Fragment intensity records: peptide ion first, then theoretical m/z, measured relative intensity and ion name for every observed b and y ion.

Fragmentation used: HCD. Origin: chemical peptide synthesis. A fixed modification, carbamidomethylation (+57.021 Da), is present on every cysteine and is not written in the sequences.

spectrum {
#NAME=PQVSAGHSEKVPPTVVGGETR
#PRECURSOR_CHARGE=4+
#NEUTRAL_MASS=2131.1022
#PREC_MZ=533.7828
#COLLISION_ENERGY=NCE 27
mz & relative abundance & label \\
175.119 & 3 & y1 \\
226.119 & 12 & b2 \\
276.167 & 11 & y2 \\
309.664 & 16 & y6^2+ \\
325.187 & 5 & b3 \\
339.172 & 3 & b7^2+ \\
405.209 & 3 & y3 \\
406.547 & 5 & b12^3+ \\
438.898 & 5 & b13^3+ \\
462.231 & 18 & y4 \\
472.581 & 20 & b14^3+ \\
505.604 & 34 & b15^3+ \\
506.775 & 8 & y10^2+ \\
511.257 & 3 & b10^2+ \\
519.252 & 100 & y5 \\
538.626 & 20 & b16^3+ \\
618.321 & 51 & y6 \\
636.338 & 8 & y19^3+ \\
708.367 & 23 & b14^2+ \\
717.389 & 10 & y7 \\
757.902 & 44 & b15^2+ \\
818.437 & 4 & y8 \\
}

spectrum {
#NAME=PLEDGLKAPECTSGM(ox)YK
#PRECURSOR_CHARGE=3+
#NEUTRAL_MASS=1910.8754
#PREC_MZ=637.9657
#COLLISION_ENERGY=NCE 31
mz & relative abundance & label \\
147.113 & 30 & y1 \\
211.144 & 82 & b2 \\
310.176 & 17 & y2 \\
340.187 & 29 & b3 \\
412.729 & 12 & b8^2+ \\
455.214 & 19 & b4 \\
512.235 & 7 & b5 \\
514.233 & 12 & y4 \\
525.777 & 8 & b10^2+ \\
544.723 & 64 & y9^2+ \\
580.242 & 16 & y10^2+ \\
601.265 & 14 & y5 \\
605.792 & 9 & b11^2+ \\
625.319 & 15 & b6 \\
644.289 & 25 & y11^2+ \\
700.831 & 5 & y12^2+ \\
702.313 & 25 & y6 \\
729.342 & 31 & y13^2+ \\
753.414 & 8 & b7 \\
786.855 & 40 & y14^2+ \\
824.451 & 14 & b8 \\
851.377 & 100 & y15^2+ \\
862.343 & 27 & y7 \\
907.919 & 63 & y16^2+ \\
991.386 & 10 & y8 \\
1088.439 & 76 & y9 \\
1159.476 & 30 & y10 \\
1287.571 & 8 & y11 \\
}

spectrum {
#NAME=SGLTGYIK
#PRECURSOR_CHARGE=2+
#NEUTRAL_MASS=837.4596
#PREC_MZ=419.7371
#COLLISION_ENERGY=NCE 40
mz & relative abundance & label \\
145.061 & 46 & b2 \\
147.113 & 100 & y1 \\
258.145 & 7 & b3 \\
260.197 & 94 & y2 \\
291.168 & 1 & y5^2+ \\
359.193 & 2 & b4 \\
416.214 & 1 & b5 \\
423.260 & 20 & y3 \\
480.282 & 42 & y4 \\
581.329 & 62 & y5 \\
694.413 & 6 & y6 \\
751.435 & 7 & y7 \\
}

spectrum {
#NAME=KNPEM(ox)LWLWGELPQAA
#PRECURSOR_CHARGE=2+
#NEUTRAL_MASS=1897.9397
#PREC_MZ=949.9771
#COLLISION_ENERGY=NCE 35
mz & relative abundance & label \\
161.092 & 2 & y2 \\
243.145 & 8 & b2 \\
289.151 & 8 & y3 \\
340.198 & 2 & b3 \\
386.203 & 100 & y4 \\
469.241 & 3 & b4 \\
499.287 & 8 & y5 \\
607.805 & 3 & b9^2+ \\
616.276 & 2 & b5 \\
636.316 & 3 & b10^2+ \\
685.352 & 2 & y7 \\
871.431 & 3 & y8 \\
915.439 & 5 & b7 \\
984.515 & 2 & y9 \\
1028.523 & 10 & b8 \\
1214.603 & 5 & b9 \\
1271.624 & 3 & b10 \\
1400.667 & 3 & b11 \\
}

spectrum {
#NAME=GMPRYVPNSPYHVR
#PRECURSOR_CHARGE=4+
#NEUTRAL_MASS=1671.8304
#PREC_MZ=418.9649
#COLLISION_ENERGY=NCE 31
mz & relative abundance & label \\
175.119 & 37 & y1 \\
189.069 & 17 & b2 \\
206.127 & 8 & y3^2+ \\
274.187 & 19 & y2 \\
287.658 & 3 & y4^2+ \\
323.835 & 16 & y8^3+ \\
336.185 & 51 & y5^2+ \\
379.701 & 19 & y6^2+ \\
401.207 & 3 & b7^2+ \\
411.246 & 51 & y3 \\
436.722 & 4 & y7^2+ \\
442.223 & 10 & b4 \\
467.224 & 2 & b12^3+ \\
485.249 & 26 & y8^2+ \\
495.597 & 19 & y12^3+ \\
574.310 & 54 & y4 \\
605.286 & 11 & b5 \\
671.362 & 100 & y5 \\
704.355 & 6 & b6 \\
758.394 & 35 & y6 \\
872.437 & 22 & y7 \\
969.490 & 2 & y8 \\
}

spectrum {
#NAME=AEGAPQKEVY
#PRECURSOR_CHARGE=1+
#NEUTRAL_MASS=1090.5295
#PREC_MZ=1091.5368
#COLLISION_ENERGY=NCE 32
mz & relative abundance & label \\
201.087 & 5 & b2 \\
258.108 & 15 & b3 \\
329.146 & 19 & b4 \\
426.198 & 11 & b5 \\
538.287 & 54 & y4 \\
554.257 & 12 & b6 \\
682.352 & 20 & b7 \\
763.398 & 100 & y6 \\
811.394 & 84 & b8 \\
834.436 & 7 & y7 \\
891.457 & 10 & y8 \\
910.463 & 78 & b9 \\
}

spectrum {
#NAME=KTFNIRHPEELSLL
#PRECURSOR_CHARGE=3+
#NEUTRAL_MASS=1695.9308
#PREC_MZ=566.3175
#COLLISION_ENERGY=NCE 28
mz & relative abundance & label \\
132.102 & 53 & y1 \\
245.186 & 13 & y2 \\
332.218 & 2 & y3 \\
449.256 & 3 & b7^2+ \\
562.304 & 5 & b9^2+ \\
626.825 & 18 & b10^2+ \\
683.367 & 31 & b11^2+ \\
726.883 & 100 & b12^2+ \\
783.425 & 59 & b13^2+ \\
897.505 & 3 & b7 \\
}

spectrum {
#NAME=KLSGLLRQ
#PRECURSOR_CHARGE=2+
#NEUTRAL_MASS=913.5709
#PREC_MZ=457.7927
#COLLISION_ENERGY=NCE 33
mz & relative abundance & label \\
147.076 & 8 & y1 \\
242.186 & 14 & b2 \\
265.176 & 1 & y4^2+ \\
303.178 & 3 & y2 \\
329.218 & 2 & b3 \\
337.203 & 1 & y6^2+ \\
384.758 & 5 & b7^2+ \\
386.240 & 1 & b4 \\
416.262 & 5 & y3 \\
499.324 & 1 & b5 \\
529.346 & 3 & y4 \\
586.367 & 13 & y5 \\
612.408 & 1 & b6 \\
673.399 & 100 & y6 \\
786.483 & 46 & y7 \\
}